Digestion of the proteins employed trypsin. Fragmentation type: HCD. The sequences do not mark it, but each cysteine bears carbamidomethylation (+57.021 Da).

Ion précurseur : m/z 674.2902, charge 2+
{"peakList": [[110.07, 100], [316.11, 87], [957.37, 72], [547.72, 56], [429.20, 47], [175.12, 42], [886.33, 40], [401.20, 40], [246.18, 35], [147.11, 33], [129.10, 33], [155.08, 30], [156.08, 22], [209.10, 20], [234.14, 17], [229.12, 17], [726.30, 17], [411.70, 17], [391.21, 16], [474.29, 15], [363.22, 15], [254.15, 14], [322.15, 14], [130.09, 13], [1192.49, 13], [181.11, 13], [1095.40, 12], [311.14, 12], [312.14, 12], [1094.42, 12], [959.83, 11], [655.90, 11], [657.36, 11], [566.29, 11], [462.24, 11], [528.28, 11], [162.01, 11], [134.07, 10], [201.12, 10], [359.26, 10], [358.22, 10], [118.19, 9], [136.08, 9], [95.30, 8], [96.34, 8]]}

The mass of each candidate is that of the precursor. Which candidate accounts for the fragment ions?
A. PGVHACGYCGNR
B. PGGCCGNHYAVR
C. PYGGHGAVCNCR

(A)
b and y ion matches: 10 for A, 2 for B and 1 for C.

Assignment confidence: 99%
Annotation:
110.07 immonium H
957.37 y8
547.72 y9 2+
175.12 y1
886.33 y7
155.08 b2
209.10 internal HA
726.30 y6
391.21 b4
363.22 a4
254.15 b3
181.11 internal HA-CO
1094.42 y9
462.24 b5
136.08 immonium Y